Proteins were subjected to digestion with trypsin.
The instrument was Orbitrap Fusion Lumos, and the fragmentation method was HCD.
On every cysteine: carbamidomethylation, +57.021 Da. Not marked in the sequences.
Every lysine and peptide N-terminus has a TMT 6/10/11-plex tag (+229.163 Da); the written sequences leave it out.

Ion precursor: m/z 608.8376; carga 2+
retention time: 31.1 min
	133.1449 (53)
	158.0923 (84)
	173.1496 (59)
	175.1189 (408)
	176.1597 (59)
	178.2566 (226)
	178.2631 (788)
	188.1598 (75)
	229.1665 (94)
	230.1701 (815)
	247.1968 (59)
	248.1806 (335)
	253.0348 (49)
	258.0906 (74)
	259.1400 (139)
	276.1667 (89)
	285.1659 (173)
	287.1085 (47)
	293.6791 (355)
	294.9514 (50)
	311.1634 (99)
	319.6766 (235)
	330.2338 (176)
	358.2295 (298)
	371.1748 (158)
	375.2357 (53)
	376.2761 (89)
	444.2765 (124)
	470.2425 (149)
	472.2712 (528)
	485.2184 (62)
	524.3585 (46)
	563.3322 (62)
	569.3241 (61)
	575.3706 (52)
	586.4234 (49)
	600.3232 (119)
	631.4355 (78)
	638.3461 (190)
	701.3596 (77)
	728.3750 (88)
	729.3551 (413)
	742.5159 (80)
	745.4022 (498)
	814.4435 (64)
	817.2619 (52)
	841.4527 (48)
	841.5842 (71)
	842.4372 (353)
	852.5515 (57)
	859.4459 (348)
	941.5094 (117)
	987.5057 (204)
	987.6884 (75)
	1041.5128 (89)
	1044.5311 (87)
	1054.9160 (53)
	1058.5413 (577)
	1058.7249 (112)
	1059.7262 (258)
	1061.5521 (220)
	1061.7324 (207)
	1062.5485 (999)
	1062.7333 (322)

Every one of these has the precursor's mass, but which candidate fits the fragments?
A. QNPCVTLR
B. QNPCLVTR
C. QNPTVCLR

B: QNPCLVTR. Per candidate, the matched b and y ions number 7 for A, 11 for B and 6 for C.

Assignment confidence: almost certain
Interpreted peaks: 230.17 is intact tag, 472.27 is b2, 745.40 is y6, 729.36 is b4, 175.12 is y1, 842.44 is b5, 859.45 is y7, 358.23 is b1, 330.23 is a1, 371.17 is internal-PCL, 470.24 is internal-PCLV, 259.14 is y2-NH3, 444.28 is a2, 600.32 is precursor-NH3++, 941.51 is b6, 276.17 is y2, 728.38 is y6-NH3, 158.09 is y1-NH3, 701.36 is a4, 814.44 is a5, 485.22 is internal-NPCL, 569.32 is b3, 375.24 is y3